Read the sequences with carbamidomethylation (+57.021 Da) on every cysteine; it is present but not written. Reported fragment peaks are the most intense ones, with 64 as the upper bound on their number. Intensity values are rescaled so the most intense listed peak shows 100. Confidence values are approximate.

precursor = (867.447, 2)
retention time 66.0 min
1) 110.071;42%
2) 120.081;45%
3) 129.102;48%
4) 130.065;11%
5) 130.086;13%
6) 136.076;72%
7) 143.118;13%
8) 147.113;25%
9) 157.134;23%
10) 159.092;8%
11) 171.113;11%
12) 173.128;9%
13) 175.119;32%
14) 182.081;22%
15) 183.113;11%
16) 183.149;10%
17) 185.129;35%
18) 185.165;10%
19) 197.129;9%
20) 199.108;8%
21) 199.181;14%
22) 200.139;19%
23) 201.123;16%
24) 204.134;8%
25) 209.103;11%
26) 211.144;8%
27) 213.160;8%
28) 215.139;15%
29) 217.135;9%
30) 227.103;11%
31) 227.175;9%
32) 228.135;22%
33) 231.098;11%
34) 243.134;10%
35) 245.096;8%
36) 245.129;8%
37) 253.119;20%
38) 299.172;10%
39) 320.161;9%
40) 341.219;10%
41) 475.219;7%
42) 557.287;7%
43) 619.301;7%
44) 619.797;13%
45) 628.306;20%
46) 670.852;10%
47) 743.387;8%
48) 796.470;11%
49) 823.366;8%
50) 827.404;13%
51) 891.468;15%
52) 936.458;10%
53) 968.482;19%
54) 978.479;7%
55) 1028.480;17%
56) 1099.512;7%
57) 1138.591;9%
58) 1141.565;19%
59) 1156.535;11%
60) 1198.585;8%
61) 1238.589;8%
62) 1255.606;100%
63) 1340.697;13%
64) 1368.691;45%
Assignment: VGYLGEHASNLGGIIAY
Reliability: high
Mods: none
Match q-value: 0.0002
What each peak is:
m/z 110.071: Imm-H
m/z 129.102: a2
m/z 136.076: Imm-Y
m/z 143.118: LG-CO internal
m/z 157.134: IA-CO internal
m/z 171.113: LG internal
m/z 182.081: y1
m/z 185.129: IA internal
m/z 199.181: II-CO internal
m/z 200.139: NL-CO internal
m/z 209.103: HA internal
m/z 227.175: II internal
m/z 228.135: NL internal
m/z 253.119: y2
m/z 320.161: b3
m/z 341.219: LGGI internal
m/z 619.797: b13-NH3²⁺
m/z 628.306: b13²⁺
m/z 827.404: b8
m/z 1028.480: b10
m/z 1141.565: b11
m/z 1198.585: b12
m/z 1238.589: b13-NH3
m/z 1255.606: b13
m/z 1340.697: a14
m/z 1368.691: b14

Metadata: Proteolytic enzyme: trypsin. The instrument was Orbitrap Exploris 480, and the fragmentation method was HCD.